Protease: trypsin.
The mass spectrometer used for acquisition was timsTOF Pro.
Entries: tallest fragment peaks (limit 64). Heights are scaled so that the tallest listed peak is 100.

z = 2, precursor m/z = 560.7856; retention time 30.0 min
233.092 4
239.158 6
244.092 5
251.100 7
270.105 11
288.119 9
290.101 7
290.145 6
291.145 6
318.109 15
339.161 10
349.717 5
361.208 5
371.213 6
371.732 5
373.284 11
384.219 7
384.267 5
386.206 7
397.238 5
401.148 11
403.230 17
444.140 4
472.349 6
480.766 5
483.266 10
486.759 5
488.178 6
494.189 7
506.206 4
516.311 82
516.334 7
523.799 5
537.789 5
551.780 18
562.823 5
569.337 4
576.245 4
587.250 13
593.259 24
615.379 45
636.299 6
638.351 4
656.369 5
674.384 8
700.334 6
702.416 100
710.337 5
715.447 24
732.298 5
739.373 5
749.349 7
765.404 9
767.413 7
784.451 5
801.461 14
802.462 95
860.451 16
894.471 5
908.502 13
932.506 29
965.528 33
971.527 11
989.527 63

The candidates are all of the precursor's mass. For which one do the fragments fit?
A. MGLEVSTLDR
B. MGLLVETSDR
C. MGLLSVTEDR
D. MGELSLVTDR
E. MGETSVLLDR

MGETSVLLDR, candidate E. Matches (b and y ions) = 4 for A, 3 for B, 3 for C, 4 for D and 8 for E.

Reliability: confident, 99%
Fragment annotation:
* 288.12 = int(GET)
* 290.15 = y2
* 318.11 = b3
* 386.21 = y3-NH3
* 401.15 = b4-H2O
* 403.23 = y3
* 486.76 = y9-NH3^2+
* 488.18 = b5-H2O
* 516.31 = y4
* 551.78 = precursor-H2O^2+
* 587.25 = b6-H2O
* 615.38 = y5
* 700.33 = b7-H2O
* 702.42 = y6
* 932.51 = y8
* 971.53 = y9-H2O
* 989.53 = y9
Apparently also in the isolation window: GVYSQDVILK [z=2] - y4 472.35, b7 749.35, y7 802.46, y8 965.53